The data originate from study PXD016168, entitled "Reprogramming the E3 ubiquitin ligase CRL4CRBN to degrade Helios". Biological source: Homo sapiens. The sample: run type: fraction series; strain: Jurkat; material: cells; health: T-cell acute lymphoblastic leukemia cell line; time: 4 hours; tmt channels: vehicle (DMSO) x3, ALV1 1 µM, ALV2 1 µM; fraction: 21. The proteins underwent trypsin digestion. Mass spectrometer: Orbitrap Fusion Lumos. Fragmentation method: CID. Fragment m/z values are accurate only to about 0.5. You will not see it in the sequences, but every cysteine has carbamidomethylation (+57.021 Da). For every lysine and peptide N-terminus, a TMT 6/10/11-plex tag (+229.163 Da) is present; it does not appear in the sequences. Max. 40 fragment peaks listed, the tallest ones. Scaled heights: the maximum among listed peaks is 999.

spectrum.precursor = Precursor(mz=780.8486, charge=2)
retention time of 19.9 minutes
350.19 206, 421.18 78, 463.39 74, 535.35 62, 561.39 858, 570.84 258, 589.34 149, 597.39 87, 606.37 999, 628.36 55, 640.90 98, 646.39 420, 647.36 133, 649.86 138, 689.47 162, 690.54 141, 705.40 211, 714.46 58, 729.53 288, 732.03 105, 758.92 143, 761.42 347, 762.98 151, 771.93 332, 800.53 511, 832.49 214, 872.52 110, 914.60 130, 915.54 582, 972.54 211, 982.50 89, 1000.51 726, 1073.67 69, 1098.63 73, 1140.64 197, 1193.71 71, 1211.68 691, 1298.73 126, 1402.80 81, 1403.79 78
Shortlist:
  DSEPAADGPAASED (99%)
Mods: only the fixed ones | Calculated mass: 1559.6790 Da | Intensity explained: 66% | Cleavages seen: 8 of 13 | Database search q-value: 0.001 | Protein: Histone-lysine N-methyltransferase 2D (KMT2D, O14686) | Position in protein: 12-25 | Residues the ladder does not order: D1-E3, P4-A5, P9-A10, E13-D14
Identified fragments: y3 +SED (350.19), y4 +A (421.18), y6 +PA (589.34), y7 +G (646.39), y8 +D (761.42), y9 +A (832.49), y11 +PA (1000.51), b3 +DSE (561.39), b5 +PA (729.53), b6 +A (800.53), b7 +D (915.54), b8 +G (972.54), b10 +PA (1140.64), b11 +A (1211.68), b12 +S (1298.73), y7-H2O (628.36), y11-H2O (982.50), b11-H2O (1193.71), p-H2O(2+) (771.93), y7+i (647.36)